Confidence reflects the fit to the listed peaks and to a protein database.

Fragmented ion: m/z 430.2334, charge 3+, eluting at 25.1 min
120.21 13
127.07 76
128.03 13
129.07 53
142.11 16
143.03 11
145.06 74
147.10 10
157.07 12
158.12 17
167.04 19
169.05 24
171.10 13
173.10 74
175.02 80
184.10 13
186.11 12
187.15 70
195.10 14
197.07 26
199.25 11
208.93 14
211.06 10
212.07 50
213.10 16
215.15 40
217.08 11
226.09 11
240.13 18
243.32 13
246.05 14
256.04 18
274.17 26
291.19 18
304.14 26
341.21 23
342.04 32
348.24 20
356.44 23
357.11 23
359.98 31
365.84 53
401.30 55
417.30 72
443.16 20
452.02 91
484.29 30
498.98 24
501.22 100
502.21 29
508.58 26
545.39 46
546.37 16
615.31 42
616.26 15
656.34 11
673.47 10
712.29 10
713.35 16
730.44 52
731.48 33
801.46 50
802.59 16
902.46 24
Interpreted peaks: 175.02 -> y1 +R, 304.14 -> y2 +E, 417.30 -> y3 +L, 545.39 -> y4 +K, 673.47 -> y5 +Q, 730.44 -> y6 +G, 365.84 -> y6++, 801.46 -> y7 +A, 401.30 -> y7++, 902.46 -> y8 +T, 452.02 -> y8++, 508.58 -> y9++ +L, 173.10 -> b2 +GD, 274.17 -> b3 +T, 158.12 -> y1-NH3, 484.29 -> b10-H2O++, 145.06 -> a2, 246.05 -> a3, 546.37 -> y4 M+1, 802.59 -> y7 M+1
Possible sequences:
  GDTLTAGQKLER: 99%
Theoretical neutral mass: 1287.6783 Da | Precursor error: +0.1 ppm | Explained intensity: 44% | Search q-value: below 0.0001 | Protein's organism: Mycolicibacterium smegmatis | Neutral mass: 1287.678 Da | Order not fixed by the main ion series: G1-D2

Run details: The specimen is from Mycolicibacterium smegmatis. Conditions of this sample: material: whole cells; medium: Middlebrook 7H9; time: mid-exponential phase (OD600 0.8); genotype: nagA deletion mutant. enzyme=trypsin. MS/MS acquired on Orbitrap Fusion. Fragment m/z values are accurate only to about 0.5.